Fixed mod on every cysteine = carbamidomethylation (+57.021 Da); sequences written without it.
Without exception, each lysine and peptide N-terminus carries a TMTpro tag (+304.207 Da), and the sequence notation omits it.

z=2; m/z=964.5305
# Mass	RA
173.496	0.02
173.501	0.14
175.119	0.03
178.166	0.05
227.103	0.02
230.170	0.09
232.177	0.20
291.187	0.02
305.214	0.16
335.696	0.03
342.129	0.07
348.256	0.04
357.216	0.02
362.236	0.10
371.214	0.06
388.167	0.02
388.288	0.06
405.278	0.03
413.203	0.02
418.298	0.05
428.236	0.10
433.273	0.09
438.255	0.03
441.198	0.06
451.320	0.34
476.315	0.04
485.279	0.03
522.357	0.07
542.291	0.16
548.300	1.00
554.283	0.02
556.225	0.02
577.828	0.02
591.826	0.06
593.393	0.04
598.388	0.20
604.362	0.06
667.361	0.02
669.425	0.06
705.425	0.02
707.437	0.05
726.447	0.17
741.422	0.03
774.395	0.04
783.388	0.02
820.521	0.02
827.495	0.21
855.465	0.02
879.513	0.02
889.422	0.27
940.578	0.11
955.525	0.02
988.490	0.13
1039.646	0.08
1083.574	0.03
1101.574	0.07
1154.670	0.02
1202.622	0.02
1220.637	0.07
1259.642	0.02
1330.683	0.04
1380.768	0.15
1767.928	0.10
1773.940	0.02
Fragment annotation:
451.320 → y(1) +K
598.388 → y(2) +F
669.425 → y(3) +A
726.447 → y(4) +G
827.495 → y(5) +T
940.578 → y(6) +I
1039.646 → y(7) +V
1154.670 → y(8) +D
1380.768 → y(10) +PE
362.236 → b(1) +G
433.273 → b(2) +A
548.300 → b(3) +D
774.395 → b(5) +PE
889.422 → b(6) +D
988.490 → b(7) +V
1101.574 → b(8) +I
1202.622 → b(9) +T
1259.642 → b(10) +G
1330.683 → b(11) +A
405.278 → a(2)
955.525 → parent-H2O 2+
227.103 → int. PE
342.129 → int. DPE
441.198 → int. PEDV
554.283 → int. PEDVI
305.214 → whole tag
Candidate peptides:
* GADPEDVITGAFK: 99%
PTMs: only the fixed ones; Chemical formula: C74[13C]14H140N16[15N]4O27; Precursor mass error: -4.3 ppm; Measured neutral mass: 1927.046 Da

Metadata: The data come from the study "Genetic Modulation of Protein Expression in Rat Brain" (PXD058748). The biological source of the sample is Rattus norvegicus. Experimental condition: material: whole brain. Digestion enzyme: trypsin. Spectra were recorded on Orbitrap Fusion using HCD fragmentation.